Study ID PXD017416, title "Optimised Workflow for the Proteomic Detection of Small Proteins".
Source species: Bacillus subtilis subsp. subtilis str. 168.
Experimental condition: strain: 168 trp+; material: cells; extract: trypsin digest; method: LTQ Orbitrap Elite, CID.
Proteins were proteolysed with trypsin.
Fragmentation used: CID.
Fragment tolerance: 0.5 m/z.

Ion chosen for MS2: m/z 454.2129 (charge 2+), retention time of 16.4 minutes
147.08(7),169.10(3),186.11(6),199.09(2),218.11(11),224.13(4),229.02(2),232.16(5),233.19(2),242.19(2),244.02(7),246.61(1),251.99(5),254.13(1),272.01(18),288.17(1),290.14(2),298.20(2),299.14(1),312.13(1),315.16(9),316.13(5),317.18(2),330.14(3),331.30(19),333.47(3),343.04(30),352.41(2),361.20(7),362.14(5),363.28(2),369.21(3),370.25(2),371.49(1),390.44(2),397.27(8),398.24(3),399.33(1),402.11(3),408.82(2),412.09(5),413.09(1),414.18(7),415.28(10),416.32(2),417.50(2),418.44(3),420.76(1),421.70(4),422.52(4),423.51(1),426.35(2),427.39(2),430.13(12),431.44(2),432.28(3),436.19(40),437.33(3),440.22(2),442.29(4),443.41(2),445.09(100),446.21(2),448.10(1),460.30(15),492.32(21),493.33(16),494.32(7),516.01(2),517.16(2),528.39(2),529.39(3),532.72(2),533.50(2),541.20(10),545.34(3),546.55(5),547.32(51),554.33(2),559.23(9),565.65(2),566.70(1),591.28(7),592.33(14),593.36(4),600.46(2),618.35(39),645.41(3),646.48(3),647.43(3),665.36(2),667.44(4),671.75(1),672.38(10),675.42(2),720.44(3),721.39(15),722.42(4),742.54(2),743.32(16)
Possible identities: {"EC[Carbamidomethyl]ASELAK": 0.99}
Elemental formula: C36H62N10O15S
Calculated mass: 906.4117 Da
Share of listed intensity explained: 49%
Bonds covered: 6 of 7
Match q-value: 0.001
Source protein: Putative competence-damage inducible protein (cinA, P46323)
Location: 335-342
Organism: Bacillus subtilis
Measured neutral mass: 906.411 Da
Matched peaks: 147.08 [y1], 218.11 [y2], 272.01 [b2-H2O], 290.14 [b2], 331.30 [y3], 343.04 [b3-H2O], 361.20 [b3], 430.13 [b4-H2O], 442.29 [y4-H2O], 443.41 [y4-H2O 13C], 445.09 [prec-H2O^2], 460.30 [y4], 529.39 [y5-H2O], 547.32 [y5], 559.23 [b5-H2O], 618.35 [y6], 743.32 [b7-H2O]